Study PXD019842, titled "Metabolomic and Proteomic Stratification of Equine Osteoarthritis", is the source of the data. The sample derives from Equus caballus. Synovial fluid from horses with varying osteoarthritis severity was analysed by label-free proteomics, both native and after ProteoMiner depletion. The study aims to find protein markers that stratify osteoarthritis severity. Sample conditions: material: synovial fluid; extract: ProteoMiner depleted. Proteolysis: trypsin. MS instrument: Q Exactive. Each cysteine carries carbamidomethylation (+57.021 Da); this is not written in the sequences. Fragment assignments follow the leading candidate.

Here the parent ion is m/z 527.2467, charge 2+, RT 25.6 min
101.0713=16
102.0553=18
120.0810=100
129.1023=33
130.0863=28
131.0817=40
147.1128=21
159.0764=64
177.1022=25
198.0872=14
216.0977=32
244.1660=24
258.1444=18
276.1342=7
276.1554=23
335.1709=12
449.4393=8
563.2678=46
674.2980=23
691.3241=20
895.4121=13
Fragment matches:
y1	147.1128
y2	276.1554
y5	563.2678
y6	691.3241
y8	895.4121
b2	159.0764
b3	216.0977
y1-H2O	129.1023
y1-NH3	130.0863
y2-H2O	258.1444
y6-NH3	674.2980
b3-H2O	198.0872
a2	131.0817
internal FQ	276.1342
Q immonium	101.0713
E immonium	102.0553
F immonium	120.0810
What it could be:
1) TGGFQSAEEK (confident, 99%)
Modifications: none
Molecular formula: C44H68N12O18
Source protein: Complement C3 (C3, F7BTW7)
Residues: 1129-1138
Specificity: one end was not made by the enzyme